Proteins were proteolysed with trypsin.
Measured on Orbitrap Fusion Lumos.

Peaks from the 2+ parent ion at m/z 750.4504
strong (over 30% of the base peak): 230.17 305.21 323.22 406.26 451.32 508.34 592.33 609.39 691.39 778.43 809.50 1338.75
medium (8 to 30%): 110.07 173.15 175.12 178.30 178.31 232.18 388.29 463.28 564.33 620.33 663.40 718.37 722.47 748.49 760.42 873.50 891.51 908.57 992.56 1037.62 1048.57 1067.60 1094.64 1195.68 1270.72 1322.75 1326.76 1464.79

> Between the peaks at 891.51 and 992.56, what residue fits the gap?
Gap of 101.05 observed, consistent with residue mass 101.05 for threonine (T).

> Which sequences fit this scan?
[TMTpro]-TGEVSLTGK[TMTpro] - 99%

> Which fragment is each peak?
305.21 (whole tag) | 406.26 (b1) | 451.32 (y1) | 463.28 (b2) | 508.34 (y2) | 564.33 (a3) | 592.33 (b3) | 609.39 (y3) | 663.40 (a4) | 691.39 (b4) | 722.47 (y4) | 760.42 (b5-H2O) | 778.43 (b5) | 809.50 (y5) | 873.50 (b6-H2O) | 891.51 (b6) | 908.57 (y6) | 992.56 (b7) | 1037.62 (y7) | 1094.64 (y8)

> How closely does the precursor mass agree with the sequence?
The error is +0.7 ppm relative to the theoretical m/z of 750.4499.

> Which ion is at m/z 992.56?
The signal at m/z 992.56 corresponds to b7, namely the first 7 residues (TGEVSLT), charge 1+.

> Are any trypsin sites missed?
None present.